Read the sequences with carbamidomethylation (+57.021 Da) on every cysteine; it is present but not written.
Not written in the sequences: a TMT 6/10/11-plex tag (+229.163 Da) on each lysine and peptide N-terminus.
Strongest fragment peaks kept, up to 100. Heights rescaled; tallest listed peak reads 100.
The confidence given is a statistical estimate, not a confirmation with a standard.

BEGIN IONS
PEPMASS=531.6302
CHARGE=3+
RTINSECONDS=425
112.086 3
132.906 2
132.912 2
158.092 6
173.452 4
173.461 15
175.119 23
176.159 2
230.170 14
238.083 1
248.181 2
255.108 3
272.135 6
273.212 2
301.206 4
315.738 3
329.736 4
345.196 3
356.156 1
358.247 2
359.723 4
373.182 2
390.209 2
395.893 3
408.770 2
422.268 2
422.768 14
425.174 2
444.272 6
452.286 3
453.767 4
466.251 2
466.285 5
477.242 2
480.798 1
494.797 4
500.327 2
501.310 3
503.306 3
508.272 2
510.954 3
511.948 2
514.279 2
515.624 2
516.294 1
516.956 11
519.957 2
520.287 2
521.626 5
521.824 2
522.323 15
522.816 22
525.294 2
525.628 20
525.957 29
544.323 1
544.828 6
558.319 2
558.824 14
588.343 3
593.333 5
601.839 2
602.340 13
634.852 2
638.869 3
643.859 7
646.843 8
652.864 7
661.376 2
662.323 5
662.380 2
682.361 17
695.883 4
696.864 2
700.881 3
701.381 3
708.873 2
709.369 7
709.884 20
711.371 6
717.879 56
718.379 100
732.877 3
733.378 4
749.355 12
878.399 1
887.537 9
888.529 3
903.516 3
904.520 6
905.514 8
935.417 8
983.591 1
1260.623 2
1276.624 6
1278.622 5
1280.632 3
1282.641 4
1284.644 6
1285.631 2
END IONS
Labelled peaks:
175.119 → y1
390.209 → y3
477.242 → y4
662.323 → y6
749.355 → y7
878.399 → y8
935.417 → y9
646.843 → y10++
301.206 → b1
329.736 → b2++
358.247 → b3++
422.768 → b4++
466.285 → b5++
494.797 → b6++
558.824 → b7++
602.340 → b8++
652.864 → b9++
709.884 → b10++
158.092 → y1-NH3
272.135 → y2-NH3
373.182 → y3-NH3
593.333 → b8-H2O++
643.859 → b9-H2O++
700.881 → b10-H2O++
273.212 → a1
525.628 → p-H2O+++
525.957 → p-NH3+++
112.086 → immonium R-NH3
230.170 → whole tag
701.381 → b10-H2O++ iso1
Suggested sequence: AKGESGQSTNR 0.99
PTMs: only the fixed ones; Theoretical neutral mass: 1591.8684 Da; Bonds covered: 10 of 10; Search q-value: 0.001; From protein: Semenogelin-1 (SEMG1, P04279); Taxon: Homo sapiens; Measured neutral mass: 1591.869 Da; Termini: one end was not made by the enzyme

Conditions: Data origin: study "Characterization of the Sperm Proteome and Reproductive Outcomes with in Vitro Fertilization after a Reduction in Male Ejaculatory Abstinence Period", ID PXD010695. Origin (species): Homo sapiens. Sample details: material: sperm from semen; clinical group: normal. Peptides were produced with trypsin as the protease. Mass spectrometer Orbitrap Fusion, fragmentation HCD.